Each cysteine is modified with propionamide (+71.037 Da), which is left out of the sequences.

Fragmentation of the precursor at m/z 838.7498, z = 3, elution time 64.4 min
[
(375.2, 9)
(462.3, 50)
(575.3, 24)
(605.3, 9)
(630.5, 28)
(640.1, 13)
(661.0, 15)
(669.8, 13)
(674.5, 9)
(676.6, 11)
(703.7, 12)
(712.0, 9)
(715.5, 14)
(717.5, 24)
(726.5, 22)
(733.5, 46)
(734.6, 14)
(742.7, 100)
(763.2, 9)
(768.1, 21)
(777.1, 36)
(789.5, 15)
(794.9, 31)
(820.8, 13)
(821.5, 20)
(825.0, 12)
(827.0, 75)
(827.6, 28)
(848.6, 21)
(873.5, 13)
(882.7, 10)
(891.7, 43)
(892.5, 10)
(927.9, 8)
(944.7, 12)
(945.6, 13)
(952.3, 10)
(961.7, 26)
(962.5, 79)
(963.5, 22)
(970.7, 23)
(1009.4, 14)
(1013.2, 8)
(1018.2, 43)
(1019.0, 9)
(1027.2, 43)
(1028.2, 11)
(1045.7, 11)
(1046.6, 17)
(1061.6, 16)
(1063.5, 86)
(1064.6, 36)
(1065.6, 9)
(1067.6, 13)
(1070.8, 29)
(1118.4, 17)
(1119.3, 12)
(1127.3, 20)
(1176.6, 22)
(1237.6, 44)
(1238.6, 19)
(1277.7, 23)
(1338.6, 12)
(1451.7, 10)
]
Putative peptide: MKVDSLDYDGITLTNDGTISLSR [near certain]
PTMs: none | Formula: C106H176N28O40S | Theoretical neutral mass: 2513.2319 Da | Precursor error: -1.7 ppm | Share of listed intensity explained: 65% | Bonds covered: 13 of 22 | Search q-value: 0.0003 | Precursor neutral mass: 2513.228 Da
Ions assigned:
m/z 1063.5: y10
m/z 962.5: y9
m/z 462.3: y4
m/z 733.5: y7
m/z 1237.6: b11
m/z 891.7: b16++
m/z 1018.2: b19-H2O++
m/z 1027.2: b19++
m/z 777.1: b14++
m/z 1064.6: y10 13C
m/z 1070.8: b20++
m/z 630.5: y12-H2O++
m/z 961.7: b18-H2O++
m/z 717.5: b13-H2O++
m/z 575.3: y5
m/z 970.7: b18++
m/z 1277.7: y12
m/z 1176.6: y11
m/z 963.5: y9 13C
m/z 726.5: b13++
m/z 848.6: y8
m/z 768.1: b14-H2O++
m/z 1127.3: b21++
m/z 1238.6: b11 13C
m/z 1061.6: b20-H2O++
m/z 661.0: b12-H2O++
m/z 734.6: y7 13C
m/z 715.5: y14-H2O++ or y7-H2O
m/z 1067.6: b9
m/z 669.8: b12++
m/z 825.0: b15-H2O++
m/z 1338.6: b12
m/z 952.3: b8
m/z 1451.7: b13
m/z 674.5: b6
m/z 375.2: y3

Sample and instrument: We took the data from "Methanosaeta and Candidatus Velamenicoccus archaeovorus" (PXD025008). Conditions of this sample: run type: fraction series; organism: Methanosaeta and Candidatus Velamenicoccus archaeovorus (enrichment culture); material: cells; medium: methanogenic medium with limonene as carbon source; fraction: gel slice 02. Digest: trypsin. Acquisition details: instrument LTQ Orbitrap Velos, fragmentation CID. Fragment masses are of low resolution, good to about 0.5 m/z.